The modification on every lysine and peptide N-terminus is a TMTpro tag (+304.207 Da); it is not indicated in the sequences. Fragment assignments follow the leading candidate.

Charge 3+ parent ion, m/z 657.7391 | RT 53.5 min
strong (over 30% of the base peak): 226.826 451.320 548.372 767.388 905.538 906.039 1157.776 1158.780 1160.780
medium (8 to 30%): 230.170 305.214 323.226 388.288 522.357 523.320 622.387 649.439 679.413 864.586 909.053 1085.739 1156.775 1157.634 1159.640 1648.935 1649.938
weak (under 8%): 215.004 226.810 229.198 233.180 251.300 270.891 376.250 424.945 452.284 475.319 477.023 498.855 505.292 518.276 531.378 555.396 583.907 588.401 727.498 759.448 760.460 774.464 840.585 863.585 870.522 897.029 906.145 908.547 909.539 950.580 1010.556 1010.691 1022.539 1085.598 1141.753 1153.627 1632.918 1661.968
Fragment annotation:
  451.320 y1
  679.413 y3
  760.460 y8^2+
  452.284 b1
  523.320 b2
  622.387 b3
  759.448 b4
  305.214 whole tag
Best match: FAVHTKPMK, very likely, 85%
PTMs: only the fixed ones
Chemical formula: C73[13C]21H154N16[15N]6O20S
Error: -0.1 ppm
Share of listed intensity explained: 13%
Backbone bonds with an ion: 6 of 8
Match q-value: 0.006
Stretches of unproven order: T5-K6, P7-M8

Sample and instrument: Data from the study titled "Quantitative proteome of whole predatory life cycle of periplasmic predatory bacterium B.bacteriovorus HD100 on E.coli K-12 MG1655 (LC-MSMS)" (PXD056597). Sample organism: Bdellovibrio bacteriovorus HD100. Sample conditions: strain: HD100 and K-12 MG1655; material: cell pellet; genotype: wild type; medium: Ca/HEPES buffer. Proteins were digested with trypsin. Instrument | Orbitrap Fusion Lumos.